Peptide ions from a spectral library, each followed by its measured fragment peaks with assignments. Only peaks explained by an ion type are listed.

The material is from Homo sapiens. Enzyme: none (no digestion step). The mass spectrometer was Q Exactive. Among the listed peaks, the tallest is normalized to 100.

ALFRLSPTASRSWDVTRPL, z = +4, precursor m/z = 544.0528
[120.0808,5.8] [immonium F]
[157.1333,20.7] [a2]
[185.1283,5.5] [b2]
[229.1553,2.4] [y2]
[486.2979,5.3] [y4]
[488.3006,1.9] [b4]
[585.3702,8.0] [y5]
[660.4149,2.0] [a6]
[688.4154,9.6] [b6]
[734.3820,3.4] [y13-H2O++]
[786.9111,1.8] [y14++]
[1216.6536,6.5] [y10]
[1287.6758,21.7] [y11]
[1388.7258,25.9] [y12]
[1485.7759,26.4] [y13]
[1588.8041,4.2] [b14]
[1971.0520,50.1] [y17-H2O]
[1989.0612,100.0] [y17]
[2084.1365,9.3] [y18-H2O]
[2102.1543,16.7] [y18]
Confidence: near certain, 99%

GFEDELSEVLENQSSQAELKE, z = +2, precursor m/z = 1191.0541
[120.0811,14.8] [immonium F]
[177.1032,14.9] [a2]
[242.1858,14.7] [internal LK]
[245.0773,18.5] [internal ED]
[276.1553,54.2] [y2]
[334.1401,13.8] [b3]
[374.1223,13.3] [internal EDE]
[389.2381,35.4] [y3]
[449.1663,16.7] [b4]
[500.2697,16.5] [y4-H2O]
[518.2833,24.1] [y4]
[560.1985,12.4] [b5-H2O]
[578.2089,20.5] [b5]
[589.3195,35.4] [y5]
[673.2836,16.8] [b6-H2O]
[691.2900,22.2] [b6]
[804.4093,15.7] [y7]
[889.3666,14.3] [b8-H2O]
[891.4462,30.5] [y8]
[907.3613,15.2] [b8]
[988.4269,15.1] [b9-H2O]
[1006.4213,16.2] [b9]
[1019.4933,22.2] [y9]
[1116.5271,10.4] [y10-NH3]
[1133.5471,50.3] [y10]
[1182.5278,10.8] [precursor-NH3++]
[1248.5487,11.2] [b11]
[1262.5764,100.0] [y11]
[1358.6401,14.3] [y12-NH3]
[1375.6726,65.3] [y12]
[1376.6658,75.8] [y12 isotope]
[1474.7375,39.8] [y13]
[1603.7623,33.4] [y14]
[1690.8033,93.2] [y15]
Confidence: near certain, 99%